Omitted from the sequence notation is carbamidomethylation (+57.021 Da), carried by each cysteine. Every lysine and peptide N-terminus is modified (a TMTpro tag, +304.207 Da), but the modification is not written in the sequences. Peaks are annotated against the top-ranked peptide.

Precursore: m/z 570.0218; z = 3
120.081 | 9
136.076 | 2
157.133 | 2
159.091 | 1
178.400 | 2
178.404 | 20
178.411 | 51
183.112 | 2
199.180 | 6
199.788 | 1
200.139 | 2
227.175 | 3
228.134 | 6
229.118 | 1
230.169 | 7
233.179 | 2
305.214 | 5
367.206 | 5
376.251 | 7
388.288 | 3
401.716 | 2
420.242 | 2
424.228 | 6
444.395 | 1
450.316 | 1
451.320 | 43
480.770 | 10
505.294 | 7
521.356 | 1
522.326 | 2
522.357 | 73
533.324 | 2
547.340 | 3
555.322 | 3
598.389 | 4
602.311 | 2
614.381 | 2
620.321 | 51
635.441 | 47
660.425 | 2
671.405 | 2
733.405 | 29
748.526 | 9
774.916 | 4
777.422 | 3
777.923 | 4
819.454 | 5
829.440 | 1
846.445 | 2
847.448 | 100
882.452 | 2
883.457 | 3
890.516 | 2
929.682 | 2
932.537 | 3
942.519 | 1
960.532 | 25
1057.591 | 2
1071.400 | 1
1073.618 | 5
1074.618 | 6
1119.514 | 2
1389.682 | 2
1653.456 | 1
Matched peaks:
451.320 → y_1
522.357 → y_2
635.441 → y_3
748.526 → y_4
376.251 → b_1
505.294 → b_2
620.321 → b_3
733.405 → b_4
847.448 → b_5
960.532 → b_6
1073.618 → b_7
602.311 → b_3-H2O
829.440 → b_5-H2O
942.519 → b_6-H2O
819.454 → a_5
932.537 → a_6
199.180 → int(LL-CO)
200.139 → int(LN-CO)
227.175 → int(LL)
228.134 → int(LN)
229.118 → int(DL)
305.214 → intact tag
1074.618 → b_7 13C
Proposed peptides:
1. AEDLNLLIAK - 99%
Chemical formula: C65[13C]14H136N14[15N]4O22
Calculated mass: 1707.0428 Da
Error: +0.5 ppm
Bonds covered: 9 of 9
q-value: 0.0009
Protein: DNA damage-binding protein 1 (DDB1, Q16531)
Protein positions: 26-35
Neutral mass: 1707.044 Da
Peptide ends: one end was not made by the enzyme

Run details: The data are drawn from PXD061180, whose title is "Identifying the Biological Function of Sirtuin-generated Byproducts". The sample comes from Homo sapiens. Sample details: strain: HCT116; material: cell lysate; extract: soluble fraction after 48-58 °C heat gradient; multiplexed treatments: water control, O-acetyl-ADP-ribose, ADP-ribose, nicotinamide, NAD, AMP (1 mM each). The sample was digested using trypsin. Peptides were fragmented with HCD and the spectra were recorded on Orbitrap Fusion Lumos.